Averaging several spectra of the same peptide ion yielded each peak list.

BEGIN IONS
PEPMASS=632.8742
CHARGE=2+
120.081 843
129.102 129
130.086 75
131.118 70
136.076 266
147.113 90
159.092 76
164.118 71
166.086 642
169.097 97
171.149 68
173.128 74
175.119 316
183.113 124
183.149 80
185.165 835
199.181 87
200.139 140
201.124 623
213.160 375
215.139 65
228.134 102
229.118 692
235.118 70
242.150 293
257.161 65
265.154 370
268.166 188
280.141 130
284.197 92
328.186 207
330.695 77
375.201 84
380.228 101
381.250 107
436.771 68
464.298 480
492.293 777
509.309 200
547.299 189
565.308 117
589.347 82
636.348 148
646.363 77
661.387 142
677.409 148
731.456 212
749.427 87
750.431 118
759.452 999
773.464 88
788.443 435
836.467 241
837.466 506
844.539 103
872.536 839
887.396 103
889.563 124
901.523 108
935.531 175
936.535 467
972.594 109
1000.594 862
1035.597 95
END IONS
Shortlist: {"VIAAHPAVLQVF": 0.99}
Elemental formula: C61H97N15O14
Source protein: 2-succinylbenzoate--CoA ligase (menE, P37353)
Residues: 370-381
Species: Escherichia coli
Order not fixed by the main ion series: V1-I2, A4-H5
Peaks accounted for: 759.452 is b8, 1000.594 is b10, 120.081 is immonium F, 872.536 is b9, 185.165 is a2, 492.293 is b5, 166.086 is y1, 464.298 is a5, 213.160 is b2, 265.154 is y2, 242.150 is internal-LQ, 731.456 is a8, 509.309 is internal-PAVLQ, 268.166 is internal-PAV, 200.139 is internal-QV-CO, 280.141 is internal-AAH, 972.594 is a10, 381.250 is internal-PAVL, 844.539 is a9, 228.134 is internal-QV, 380.228 is b8^2, 169.097 is internal-PA, 284.197 is b3, 773.464 is y7, 375.201 is y3-H2O, 589.347 is b6, 330.695 is b7^2, 235.118 is internal-HP, 436.771 is b9^2

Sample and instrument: This sample is of Escherichia coli origin. Fragmentation: HCD.